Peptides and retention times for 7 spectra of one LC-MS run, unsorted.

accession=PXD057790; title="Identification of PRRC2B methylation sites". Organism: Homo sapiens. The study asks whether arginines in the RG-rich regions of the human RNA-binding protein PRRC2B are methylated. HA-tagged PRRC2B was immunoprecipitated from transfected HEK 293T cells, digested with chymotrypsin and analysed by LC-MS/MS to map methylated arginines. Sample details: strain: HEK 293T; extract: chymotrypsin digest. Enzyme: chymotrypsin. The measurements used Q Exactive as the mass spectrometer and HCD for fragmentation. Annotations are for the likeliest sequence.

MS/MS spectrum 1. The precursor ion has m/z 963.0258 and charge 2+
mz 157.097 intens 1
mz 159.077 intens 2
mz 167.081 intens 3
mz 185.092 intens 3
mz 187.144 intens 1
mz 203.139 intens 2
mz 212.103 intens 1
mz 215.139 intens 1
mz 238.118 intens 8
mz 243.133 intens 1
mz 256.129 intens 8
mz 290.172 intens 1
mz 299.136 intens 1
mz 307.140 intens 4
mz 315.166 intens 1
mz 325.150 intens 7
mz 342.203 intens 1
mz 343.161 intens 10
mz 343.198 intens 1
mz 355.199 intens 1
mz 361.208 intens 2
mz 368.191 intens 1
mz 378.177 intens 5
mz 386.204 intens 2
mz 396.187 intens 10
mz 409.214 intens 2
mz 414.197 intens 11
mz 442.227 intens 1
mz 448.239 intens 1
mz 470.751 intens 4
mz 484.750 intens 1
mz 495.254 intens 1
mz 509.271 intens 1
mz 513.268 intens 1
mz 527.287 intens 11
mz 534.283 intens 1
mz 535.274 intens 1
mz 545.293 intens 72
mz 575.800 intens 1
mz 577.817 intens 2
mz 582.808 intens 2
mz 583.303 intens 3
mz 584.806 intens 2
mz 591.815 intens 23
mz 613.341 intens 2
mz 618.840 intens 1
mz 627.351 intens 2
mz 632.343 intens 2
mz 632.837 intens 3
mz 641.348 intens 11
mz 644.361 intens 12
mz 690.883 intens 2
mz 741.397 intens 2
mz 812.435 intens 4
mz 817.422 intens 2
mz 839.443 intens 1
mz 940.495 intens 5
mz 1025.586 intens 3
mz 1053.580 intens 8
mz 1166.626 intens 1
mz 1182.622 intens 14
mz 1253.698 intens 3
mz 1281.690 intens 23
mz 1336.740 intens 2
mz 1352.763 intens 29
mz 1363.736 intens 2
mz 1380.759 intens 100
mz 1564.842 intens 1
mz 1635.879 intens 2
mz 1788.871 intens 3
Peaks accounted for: y2 = 203.139, y3 = 290.172, y4 = 361.208, y5 = 448.239, y6 = 545.293, y7 = 644.361, b2 = 215.139, b3 = 343.198, b5 = 613.341, b6 = 741.397, b7 = 812.435, b8 = 940.495, b9 = 1053.580, b10 = 1182.622, b10++ = 591.815, b11 = 1281.690, b11++ = 641.348, b12 = 1380.759, b12++ = 690.883, b14 = 1564.842, b15 = 1635.879, b10-H2O++ = 582.808, b10-NH3++ = 583.303, b11-H2O++ = 632.343, b11-NH3++ = 632.837, b12-NH3 = 1363.736, a2 = 187.144, a9 = 1025.586, a11 = 1253.698, a12 = 1352.763, internal PS-CO = 157.097, internal SA = 159.077, internal PS-H2O = 167.081, internal PS = 185.092, internal PSA-H2O = 238.118, internal IE = 243.133, internal PSA = 256.129, internal IEV = 342.203, internal PSAS = 343.161, internal VPSA = 355.199, internal PSASA = 414.197, internal AQIE = 442.227
Sequence: TIQNRQAQIEVVPSASAL
Est. probability: 99%
RT (min): 43.3

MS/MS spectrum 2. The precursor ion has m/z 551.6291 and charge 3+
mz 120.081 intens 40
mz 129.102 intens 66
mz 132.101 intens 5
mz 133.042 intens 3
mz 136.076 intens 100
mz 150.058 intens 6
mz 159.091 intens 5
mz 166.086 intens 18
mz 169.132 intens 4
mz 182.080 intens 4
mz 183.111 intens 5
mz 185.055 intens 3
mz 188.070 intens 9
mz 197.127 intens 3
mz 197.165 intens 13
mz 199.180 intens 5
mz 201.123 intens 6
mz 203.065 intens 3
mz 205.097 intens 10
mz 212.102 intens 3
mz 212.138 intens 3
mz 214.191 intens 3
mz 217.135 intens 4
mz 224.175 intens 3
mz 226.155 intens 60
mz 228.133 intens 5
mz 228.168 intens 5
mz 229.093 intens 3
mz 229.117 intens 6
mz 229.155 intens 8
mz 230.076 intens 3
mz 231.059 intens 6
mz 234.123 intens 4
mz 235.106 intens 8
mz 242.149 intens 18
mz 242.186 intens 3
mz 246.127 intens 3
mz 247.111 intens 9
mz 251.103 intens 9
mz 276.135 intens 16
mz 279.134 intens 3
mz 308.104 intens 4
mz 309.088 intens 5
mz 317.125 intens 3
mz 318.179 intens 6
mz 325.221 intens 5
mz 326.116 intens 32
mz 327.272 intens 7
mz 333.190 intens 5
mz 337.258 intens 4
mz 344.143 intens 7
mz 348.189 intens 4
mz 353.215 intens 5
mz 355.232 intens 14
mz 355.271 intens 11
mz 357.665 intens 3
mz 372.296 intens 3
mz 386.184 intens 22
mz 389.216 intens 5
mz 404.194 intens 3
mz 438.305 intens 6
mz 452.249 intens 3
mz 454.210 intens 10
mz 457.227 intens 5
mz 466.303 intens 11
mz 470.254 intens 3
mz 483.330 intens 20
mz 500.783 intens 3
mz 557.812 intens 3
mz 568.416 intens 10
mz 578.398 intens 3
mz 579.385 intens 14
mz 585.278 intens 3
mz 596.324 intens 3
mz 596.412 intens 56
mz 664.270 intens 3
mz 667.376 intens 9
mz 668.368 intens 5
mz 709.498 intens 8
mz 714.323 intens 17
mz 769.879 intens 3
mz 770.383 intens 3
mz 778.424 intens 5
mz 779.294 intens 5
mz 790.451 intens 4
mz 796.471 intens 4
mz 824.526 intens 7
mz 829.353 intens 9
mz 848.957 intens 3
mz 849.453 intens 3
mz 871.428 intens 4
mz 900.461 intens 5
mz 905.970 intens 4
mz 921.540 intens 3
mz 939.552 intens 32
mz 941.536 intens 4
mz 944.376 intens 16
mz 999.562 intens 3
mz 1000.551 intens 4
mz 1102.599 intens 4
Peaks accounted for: y1 = 166.086, y2 = 326.116, y3 = 454.210, y4++ = 276.135, y5 = 714.323, y5++ = 357.665, y6 = 829.353, y7 = 944.376, b2 = 242.186, b3 = 355.271, b4 = 483.330, b5 = 596.412, b6 = 709.498, b7 = 824.526, b8 = 939.552, b9 = 1102.599, y2-H2O = 308.104, b2-H2O = 224.175, b3-H2O = 337.258, b3-H2O++ = 169.132, b4-NH3 = 466.303, b5-H2O = 578.398, b5-NH3 = 579.385, b8-H2O = 921.540, a2 = 214.191, a3 = 327.272, a5 = 568.416, internal LD-CO = 201.123, internal DD-CO = 203.065, internal PK = 226.155, internal LD = 229.117, internal DD = 231.059, internal IQ = 242.149, internal LDD = 344.143, internal IIQ = 355.232, internal PKC(cam) = 386.184, internal YPK = 389.216, internal LLDD = 457.227, imm. F = 120.081, imm. C(cam) = 133.042, imm. Y = 136.076
Sequence: KIIQLLDDYPKC(cam)F
Est. probability: 99%
RT (min): 50.0

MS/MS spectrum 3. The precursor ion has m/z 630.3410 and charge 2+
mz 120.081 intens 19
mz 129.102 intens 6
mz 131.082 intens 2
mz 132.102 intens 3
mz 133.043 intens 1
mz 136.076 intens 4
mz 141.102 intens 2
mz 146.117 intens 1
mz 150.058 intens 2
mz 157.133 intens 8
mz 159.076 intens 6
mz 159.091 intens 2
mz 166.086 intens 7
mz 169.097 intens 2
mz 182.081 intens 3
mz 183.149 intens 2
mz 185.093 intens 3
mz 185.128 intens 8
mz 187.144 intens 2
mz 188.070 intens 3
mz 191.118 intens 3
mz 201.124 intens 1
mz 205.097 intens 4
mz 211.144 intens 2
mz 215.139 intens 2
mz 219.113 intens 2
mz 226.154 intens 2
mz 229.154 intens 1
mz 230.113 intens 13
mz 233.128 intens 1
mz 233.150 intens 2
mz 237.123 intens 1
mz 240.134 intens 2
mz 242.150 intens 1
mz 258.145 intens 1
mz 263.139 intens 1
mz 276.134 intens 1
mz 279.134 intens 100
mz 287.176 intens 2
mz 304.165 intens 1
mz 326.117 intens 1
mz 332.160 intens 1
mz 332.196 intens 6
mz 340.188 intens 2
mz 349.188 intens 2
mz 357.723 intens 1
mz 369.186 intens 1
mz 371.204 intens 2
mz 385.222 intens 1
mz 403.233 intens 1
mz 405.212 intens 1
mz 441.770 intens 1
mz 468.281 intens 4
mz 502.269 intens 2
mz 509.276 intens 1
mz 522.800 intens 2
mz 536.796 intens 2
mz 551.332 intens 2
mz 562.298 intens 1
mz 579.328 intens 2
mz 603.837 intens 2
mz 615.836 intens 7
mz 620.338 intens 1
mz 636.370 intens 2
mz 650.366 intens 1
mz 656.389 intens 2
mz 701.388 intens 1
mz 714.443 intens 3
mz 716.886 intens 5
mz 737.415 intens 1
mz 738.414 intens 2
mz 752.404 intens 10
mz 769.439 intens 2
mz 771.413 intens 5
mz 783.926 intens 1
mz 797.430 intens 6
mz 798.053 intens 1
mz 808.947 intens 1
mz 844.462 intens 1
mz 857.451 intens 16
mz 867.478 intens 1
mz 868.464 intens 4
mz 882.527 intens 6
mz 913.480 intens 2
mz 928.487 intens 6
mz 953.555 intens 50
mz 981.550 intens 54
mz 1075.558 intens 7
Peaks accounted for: y1 = 182.081, y2 = 279.134, y7 = 857.451, y8 = 928.487, y9 = 1075.558, b2 = 185.128, b3 = 332.196, b4 = 403.233, b6 = 656.389, b7 = 771.413, b8 = 868.464, b9 = 981.550, b4-H2O = 385.222, a2 = 157.133, a9 = 953.555, internal AP-CO = 141.102, internal AP = 169.097, internal PI-CO = 183.149, internal FA-CO = 191.118, internal PI = 211.144, internal FA = 219.113, internal PRD = 369.186, internal PRDPI = 579.328, imm. F = 120.081, imm. Y = 136.076
Sequence: ALFAPRDPIPY
Est. probability: 99%
RT (min): 49.3

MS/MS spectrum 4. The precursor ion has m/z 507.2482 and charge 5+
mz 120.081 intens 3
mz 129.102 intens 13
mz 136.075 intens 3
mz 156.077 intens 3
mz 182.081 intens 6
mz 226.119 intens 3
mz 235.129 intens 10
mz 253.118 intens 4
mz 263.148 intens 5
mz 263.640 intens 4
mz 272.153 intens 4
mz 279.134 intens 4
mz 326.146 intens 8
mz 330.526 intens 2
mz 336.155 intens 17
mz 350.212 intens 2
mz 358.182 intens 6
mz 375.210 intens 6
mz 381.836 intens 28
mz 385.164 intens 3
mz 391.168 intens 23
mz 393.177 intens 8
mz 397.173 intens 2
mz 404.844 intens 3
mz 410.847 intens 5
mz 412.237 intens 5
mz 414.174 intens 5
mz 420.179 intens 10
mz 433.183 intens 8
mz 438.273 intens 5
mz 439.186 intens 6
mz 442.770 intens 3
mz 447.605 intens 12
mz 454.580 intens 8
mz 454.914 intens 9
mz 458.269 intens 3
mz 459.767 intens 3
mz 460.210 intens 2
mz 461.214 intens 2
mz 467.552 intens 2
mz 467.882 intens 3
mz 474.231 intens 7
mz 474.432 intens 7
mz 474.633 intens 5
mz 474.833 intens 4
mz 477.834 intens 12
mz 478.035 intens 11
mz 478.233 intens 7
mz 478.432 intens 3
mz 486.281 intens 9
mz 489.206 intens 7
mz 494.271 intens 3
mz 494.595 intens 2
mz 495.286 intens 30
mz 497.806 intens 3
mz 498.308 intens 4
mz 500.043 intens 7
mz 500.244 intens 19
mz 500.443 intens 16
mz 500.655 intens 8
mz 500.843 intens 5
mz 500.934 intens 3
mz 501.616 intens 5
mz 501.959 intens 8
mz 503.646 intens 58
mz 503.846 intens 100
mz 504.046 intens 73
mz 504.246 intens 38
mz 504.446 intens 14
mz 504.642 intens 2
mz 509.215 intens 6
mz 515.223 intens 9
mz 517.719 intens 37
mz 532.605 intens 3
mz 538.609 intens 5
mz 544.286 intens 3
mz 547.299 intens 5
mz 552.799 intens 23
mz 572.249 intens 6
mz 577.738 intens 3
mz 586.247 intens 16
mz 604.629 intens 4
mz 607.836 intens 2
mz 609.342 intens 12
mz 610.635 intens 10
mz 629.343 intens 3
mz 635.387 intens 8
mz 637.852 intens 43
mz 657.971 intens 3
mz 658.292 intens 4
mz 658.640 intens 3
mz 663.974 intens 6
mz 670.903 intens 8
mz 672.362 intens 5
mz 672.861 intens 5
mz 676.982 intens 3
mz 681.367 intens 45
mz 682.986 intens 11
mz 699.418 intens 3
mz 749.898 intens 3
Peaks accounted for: y5 = 547.299, y8++ = 459.767, y9++ = 495.286, y9+++ = 330.526, y10++ = 552.799, y11++ = 609.342, y12++ = 637.852, y13++ = 681.367, y13+++ = 454.580, y14++ = 749.898, y15+++ = 538.609, y17+++ = 610.635, y18+++ = 663.974, y19+++ = 682.986, b3 = 358.182, b4 = 486.281, b5++ = 272.153, b8++ = 460.210, b9++ = 517.719, b10++ = 586.247, b10+++ = 391.168, b11+++ = 420.179, b12+++ = 439.186, b14+++ = 515.223, y10-NH3++ = 544.286, y12-NH3++ = 629.343, y13-H2O++ = 672.362, y13-NH3++ = 672.861, b4-NH3++ = 235.129, b5-H2O++ = 263.148, b5-NH3++ = 263.640, b10-NH3++ = 577.738, precursor-H2O^5 = 503.646, precursor-NH3^5 = 503.846, internal KGC(cam)S = 433.183, imm. F = 120.081, y13+++ isotope = 454.914, precursor-NH3^5 isotope = 504.046, precursor-NH3^5 2nd isotope = 504.246, precursor-NH3^5 3rd isotope = 504.446
Sequence: RSNKGC(cam)SEDHSGLDAKSRGPRAF
Est. probability: 99%
RT (min): 21.7

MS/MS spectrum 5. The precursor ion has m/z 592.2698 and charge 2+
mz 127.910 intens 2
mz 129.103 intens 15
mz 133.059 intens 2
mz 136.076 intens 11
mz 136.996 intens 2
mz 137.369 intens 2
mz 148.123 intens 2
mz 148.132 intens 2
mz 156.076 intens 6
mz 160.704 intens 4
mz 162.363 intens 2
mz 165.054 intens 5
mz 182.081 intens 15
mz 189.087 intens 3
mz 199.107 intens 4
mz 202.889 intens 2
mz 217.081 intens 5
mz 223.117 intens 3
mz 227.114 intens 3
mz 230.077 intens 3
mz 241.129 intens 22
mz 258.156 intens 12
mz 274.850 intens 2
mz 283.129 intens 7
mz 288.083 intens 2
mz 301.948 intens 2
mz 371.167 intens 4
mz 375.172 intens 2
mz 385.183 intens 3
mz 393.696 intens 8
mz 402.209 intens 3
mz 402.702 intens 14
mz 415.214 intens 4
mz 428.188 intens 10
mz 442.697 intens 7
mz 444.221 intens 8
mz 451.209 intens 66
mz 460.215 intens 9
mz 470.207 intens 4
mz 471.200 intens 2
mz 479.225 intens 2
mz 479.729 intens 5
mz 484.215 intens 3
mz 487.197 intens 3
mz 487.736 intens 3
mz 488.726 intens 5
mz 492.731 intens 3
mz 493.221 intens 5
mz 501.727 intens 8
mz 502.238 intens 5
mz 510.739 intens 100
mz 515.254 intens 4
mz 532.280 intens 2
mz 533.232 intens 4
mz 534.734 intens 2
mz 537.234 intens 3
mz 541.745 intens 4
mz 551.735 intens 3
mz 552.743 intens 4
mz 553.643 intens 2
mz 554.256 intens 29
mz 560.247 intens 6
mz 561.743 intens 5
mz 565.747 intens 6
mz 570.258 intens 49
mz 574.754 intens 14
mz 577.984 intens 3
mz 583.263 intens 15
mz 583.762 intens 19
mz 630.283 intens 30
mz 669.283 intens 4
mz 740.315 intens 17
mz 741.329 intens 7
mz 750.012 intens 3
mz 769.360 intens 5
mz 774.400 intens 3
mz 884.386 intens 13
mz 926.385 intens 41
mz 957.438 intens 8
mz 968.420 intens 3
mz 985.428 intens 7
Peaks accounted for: y1 = 182.081, y2 = 283.129, y4 = 554.256, y5 = 669.283, y6 = 740.315, y8 = 926.385, y9++ = 541.745, b2 = 258.156, b4 = 444.221, b5 = 515.254, b6 = 630.283, b7++ = 393.696, b8++ = 451.209, y4-NH3 = 537.234, y9-NH3++ = 533.232, b2-NH3 = 241.129, b7-NH3 = 769.360, b7-NH3++ = 385.183, b8-NH3 = 884.386, b8-NH3++ = 442.697, b9-NH3 = 985.428, b9-H2O++ = 492.731, b9-NH3++ = 493.221, precursor-H2O++ = 583.263, precursor-NH3++ = 583.762, internal DT-CO = 189.087, internal DT = 217.081, imm. Y = 136.076
Sequence: TRGEADRDTY
Est. probability: 99%
RT (min): 19.0

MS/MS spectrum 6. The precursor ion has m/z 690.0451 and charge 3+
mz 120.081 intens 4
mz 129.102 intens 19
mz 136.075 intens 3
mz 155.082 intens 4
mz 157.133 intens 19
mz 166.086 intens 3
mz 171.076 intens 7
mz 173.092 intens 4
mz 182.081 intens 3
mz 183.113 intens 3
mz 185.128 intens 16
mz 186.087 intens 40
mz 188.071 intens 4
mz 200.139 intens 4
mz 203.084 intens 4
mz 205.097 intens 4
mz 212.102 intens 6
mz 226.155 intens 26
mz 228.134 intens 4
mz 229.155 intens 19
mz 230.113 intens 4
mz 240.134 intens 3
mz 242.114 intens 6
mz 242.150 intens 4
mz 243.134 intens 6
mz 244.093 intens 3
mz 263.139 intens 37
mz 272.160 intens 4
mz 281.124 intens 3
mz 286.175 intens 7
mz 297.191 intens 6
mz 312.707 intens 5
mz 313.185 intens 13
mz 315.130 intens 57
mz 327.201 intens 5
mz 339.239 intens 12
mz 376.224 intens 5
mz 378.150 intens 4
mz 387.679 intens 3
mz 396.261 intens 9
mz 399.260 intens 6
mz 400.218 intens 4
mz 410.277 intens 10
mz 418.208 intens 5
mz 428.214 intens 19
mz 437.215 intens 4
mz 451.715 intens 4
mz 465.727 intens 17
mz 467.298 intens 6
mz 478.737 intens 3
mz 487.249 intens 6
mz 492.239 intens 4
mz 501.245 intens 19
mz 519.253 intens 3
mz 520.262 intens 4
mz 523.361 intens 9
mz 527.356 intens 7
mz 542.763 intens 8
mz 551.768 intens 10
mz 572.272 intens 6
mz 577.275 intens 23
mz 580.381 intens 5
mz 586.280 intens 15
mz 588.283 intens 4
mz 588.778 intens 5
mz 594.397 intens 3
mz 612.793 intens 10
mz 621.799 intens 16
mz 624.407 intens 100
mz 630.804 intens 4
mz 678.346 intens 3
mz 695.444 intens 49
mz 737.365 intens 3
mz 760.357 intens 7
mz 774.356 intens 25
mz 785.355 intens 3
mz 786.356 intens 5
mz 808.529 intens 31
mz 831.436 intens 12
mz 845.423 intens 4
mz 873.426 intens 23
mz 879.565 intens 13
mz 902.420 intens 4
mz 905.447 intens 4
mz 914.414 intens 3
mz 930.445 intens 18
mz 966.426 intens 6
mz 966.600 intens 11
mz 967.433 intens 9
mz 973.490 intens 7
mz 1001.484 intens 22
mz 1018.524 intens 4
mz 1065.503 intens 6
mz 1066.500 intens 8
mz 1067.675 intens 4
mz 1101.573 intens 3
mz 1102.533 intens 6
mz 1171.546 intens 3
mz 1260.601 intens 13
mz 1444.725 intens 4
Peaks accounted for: y2 = 229.155, y3 = 286.175, y4 = 399.260, y5 = 527.356, y6 = 624.407, y6++ = 312.707, y7 = 695.444, y8 = 808.529, y9 = 879.565, y10 = 966.600, b7 = 774.356, b7++ = 387.679, b8 = 873.426, b8++ = 437.215, b9 = 930.445, b9++ = 465.727, b10 = 1001.484, b10++ = 501.245, b11 = 1102.533, b11++ = 551.768, b13 = 1260.601, b13++ = 630.804, b15 = 1444.725, b8-H2O++ = 428.214, b10-H2O++ = 492.239, b11-H2O++ = 542.763, b12-H2O = 1171.546, b12-H2O++ = 586.280, b13-H2O++ = 621.799, b14-H2O++ = 678.346, a10 = 973.490, internal GP = 155.082, internal AL-CO = 157.133, internal AT = 173.092, internal AL = 185.128, internal GAT-H2O = 212.102, internal PK = 226.155, internal VGA = 228.134, internal GAT = 230.113, internal GGE = 244.093, internal SAL = 272.160, internal APK = 297.191, internal PKI = 339.239, internal PKIG = 396.261, internal LAPK = 410.277
Sequence: LRC(cam)TGGEVGATSALAPKIGPL
Est. probability: 99%
RT (min): 45.3

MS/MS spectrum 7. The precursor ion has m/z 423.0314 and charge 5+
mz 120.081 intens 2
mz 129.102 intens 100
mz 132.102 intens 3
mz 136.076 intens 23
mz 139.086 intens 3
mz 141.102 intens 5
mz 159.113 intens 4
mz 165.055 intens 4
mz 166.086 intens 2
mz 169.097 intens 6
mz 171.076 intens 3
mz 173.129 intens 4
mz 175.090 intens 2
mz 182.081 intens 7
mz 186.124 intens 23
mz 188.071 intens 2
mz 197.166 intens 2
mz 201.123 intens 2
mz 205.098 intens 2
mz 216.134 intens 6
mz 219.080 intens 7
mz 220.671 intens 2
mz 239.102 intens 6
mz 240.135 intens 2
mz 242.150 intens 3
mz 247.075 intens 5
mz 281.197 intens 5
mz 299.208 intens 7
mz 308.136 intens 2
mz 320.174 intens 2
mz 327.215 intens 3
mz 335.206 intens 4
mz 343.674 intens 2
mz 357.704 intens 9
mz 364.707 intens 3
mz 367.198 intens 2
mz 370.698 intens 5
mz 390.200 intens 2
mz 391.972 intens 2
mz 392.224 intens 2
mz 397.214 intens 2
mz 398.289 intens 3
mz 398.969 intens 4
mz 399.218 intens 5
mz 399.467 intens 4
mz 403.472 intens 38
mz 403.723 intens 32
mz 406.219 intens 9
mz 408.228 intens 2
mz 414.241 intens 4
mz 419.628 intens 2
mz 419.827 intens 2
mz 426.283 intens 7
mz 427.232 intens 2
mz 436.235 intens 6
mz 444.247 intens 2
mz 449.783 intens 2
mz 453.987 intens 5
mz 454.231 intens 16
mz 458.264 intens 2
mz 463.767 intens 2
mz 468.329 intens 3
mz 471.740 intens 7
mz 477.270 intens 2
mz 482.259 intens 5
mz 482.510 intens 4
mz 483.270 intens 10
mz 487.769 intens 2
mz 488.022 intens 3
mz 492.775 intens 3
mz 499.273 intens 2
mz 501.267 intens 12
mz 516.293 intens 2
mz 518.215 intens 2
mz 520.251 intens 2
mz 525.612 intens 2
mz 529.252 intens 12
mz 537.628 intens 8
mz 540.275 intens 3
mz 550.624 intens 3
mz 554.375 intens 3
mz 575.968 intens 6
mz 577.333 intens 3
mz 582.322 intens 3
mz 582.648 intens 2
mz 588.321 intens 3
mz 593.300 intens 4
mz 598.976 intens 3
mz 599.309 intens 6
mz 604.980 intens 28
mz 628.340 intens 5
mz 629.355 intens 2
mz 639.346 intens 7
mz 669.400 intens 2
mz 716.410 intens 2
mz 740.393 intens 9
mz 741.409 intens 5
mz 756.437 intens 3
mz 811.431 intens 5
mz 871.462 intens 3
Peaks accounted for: y1 = 182.081, y2 = 239.102, y3 = 367.198, y4 = 454.231, y5 = 582.322, y6 = 639.346, y6++ = 320.174, y7 = 740.393, y7++ = 370.698, y8 = 811.431, y8++ = 406.219, y9++ = 471.740, y10++ = 529.252, y11++ = 593.300, y15+++ = 537.628, y16+++ = 575.968, y17+++ = 604.980, b2 = 186.124, b3 = 299.208, b5 = 501.267, b7++ = 364.707, b8++ = 414.241, y8-H2O++ = 397.214, y10-H2O++ = 520.251, b2-NH3 = 169.097, b3-H2O = 281.197, b3-H2O++ = 141.102, precursor-NH3^5 = 419.628, internal ARV = 327.215, internal ARVV = 426.283, internal KISD = 444.247, imm. Y = 136.076, precursor-NH3^5 isotope = 419.827
Sequence: GKISDARVVKDMATGKSKGY
Est. probability: 99%
RT (min): 27.0